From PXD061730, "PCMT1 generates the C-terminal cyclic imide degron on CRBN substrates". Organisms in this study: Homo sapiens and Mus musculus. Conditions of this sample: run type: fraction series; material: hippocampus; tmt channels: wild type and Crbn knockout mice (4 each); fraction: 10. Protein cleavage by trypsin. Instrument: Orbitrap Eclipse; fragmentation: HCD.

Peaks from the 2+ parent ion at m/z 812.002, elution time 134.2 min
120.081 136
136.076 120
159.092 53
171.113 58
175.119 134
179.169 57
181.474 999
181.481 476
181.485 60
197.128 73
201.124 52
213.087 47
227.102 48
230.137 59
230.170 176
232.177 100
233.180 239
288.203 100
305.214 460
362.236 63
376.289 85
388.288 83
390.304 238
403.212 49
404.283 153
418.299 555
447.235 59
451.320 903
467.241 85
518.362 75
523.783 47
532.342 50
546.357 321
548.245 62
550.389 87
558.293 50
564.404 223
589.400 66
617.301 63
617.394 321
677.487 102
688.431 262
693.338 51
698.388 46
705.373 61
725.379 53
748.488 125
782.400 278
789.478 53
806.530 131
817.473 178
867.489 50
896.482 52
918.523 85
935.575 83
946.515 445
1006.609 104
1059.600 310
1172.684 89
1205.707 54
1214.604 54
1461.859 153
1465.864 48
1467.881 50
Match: [+304.2071]-LQAAEELLK[+304.2071]
Reliability: 0.99
Lower-ranked matches: none found
Modified residues: a TMTpro tag on the N-terminus and a TMTpro tag on K9; Elemental formula: C61[13C]14H129N13[15N]4O21; Theoretical neutral mass: 1621.9900 Da; Share of listed intensity explained: 51%; Bond coverage: 8 of 8; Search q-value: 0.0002
What each peak is: 451.320 [y1+]; 564.404 [y2+]; 677.487 [y3+]; 806.530 [y4+]; 935.575 [y5+]; 1006.609 [y6+]; 1205.707 [y8+]; 418.299 [b1+]; 546.357 [b2+]; 617.394 [b3+]; 688.431 [b4+]; 817.473 [b5+]; 946.515 [b6+]; 1059.600 [b7+]; 1172.684 [b8+]; 390.304 [a1+]; 518.362 [a2+]; 589.400 [a3+]; 789.478 [a5+]; 918.523 [a6+]; 305.214 [whole tag]